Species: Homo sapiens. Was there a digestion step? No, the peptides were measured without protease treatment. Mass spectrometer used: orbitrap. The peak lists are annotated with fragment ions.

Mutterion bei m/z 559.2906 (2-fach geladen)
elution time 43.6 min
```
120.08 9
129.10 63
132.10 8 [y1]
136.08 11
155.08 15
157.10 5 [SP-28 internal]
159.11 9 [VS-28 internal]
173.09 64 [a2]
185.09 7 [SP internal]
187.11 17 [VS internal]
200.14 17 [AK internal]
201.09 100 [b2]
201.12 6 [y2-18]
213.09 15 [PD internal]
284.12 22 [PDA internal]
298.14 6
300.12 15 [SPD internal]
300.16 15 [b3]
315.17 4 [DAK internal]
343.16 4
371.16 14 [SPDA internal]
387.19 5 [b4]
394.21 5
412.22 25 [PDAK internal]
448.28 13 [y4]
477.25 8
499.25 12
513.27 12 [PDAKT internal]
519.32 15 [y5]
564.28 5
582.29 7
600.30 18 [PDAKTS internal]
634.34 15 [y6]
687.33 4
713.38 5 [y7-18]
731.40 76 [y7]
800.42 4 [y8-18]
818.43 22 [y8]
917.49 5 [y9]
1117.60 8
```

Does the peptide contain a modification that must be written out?
None to report.

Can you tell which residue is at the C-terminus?
Leucine or isoleucine, L/I.

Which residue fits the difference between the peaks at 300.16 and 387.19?
Gap 87.03: serine (S), residue mass 87.03.

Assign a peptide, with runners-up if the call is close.
AEVSPDAKTSL
Assignment confidence: 99%

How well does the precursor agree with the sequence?
Error +0.3 ppm vs. calculated m/z 559.2904.

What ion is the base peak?
The ion b2 accounts for m/z 201.09: the first 2 residues (AE), charge 1+.

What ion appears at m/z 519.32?
That peak, m/z 519.32, is y5: the last 5 residues (AKTSL), charge 1+.